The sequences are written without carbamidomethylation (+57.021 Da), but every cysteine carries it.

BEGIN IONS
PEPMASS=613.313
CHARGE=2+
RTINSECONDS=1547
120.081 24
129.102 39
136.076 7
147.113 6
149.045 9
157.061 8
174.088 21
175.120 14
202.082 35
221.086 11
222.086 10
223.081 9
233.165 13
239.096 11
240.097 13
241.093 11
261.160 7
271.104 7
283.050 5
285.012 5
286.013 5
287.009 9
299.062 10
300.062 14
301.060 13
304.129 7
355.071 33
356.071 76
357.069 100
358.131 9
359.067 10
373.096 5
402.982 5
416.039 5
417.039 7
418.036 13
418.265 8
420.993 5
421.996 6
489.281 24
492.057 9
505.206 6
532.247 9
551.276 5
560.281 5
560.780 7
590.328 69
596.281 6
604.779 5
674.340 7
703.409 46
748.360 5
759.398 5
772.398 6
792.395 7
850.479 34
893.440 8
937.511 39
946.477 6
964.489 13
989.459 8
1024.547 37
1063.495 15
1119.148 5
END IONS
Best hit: NSSSFITGSVAR (very strong, 99%)
Calculated mass: 1224.6099 Da; Stretches of unproven order: N1-S2, G8-A11
Annotation:
- immonium F, 120.081
- a2, 174.088
- y1, 175.120
- b2, 202.082
- b3-H2O, 271.104
- b4-H2O, 358.131
- y5, 489.281
- b5-H2O, 505.206
- y6, 590.328
- y7, 703.409
- y8, 850.479
- y9, 937.511
- y10, 1024.547

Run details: Proteins were digested with trypsin. Fragment spectra were generated by HCD and measured on LTQ Orbitrap Elite.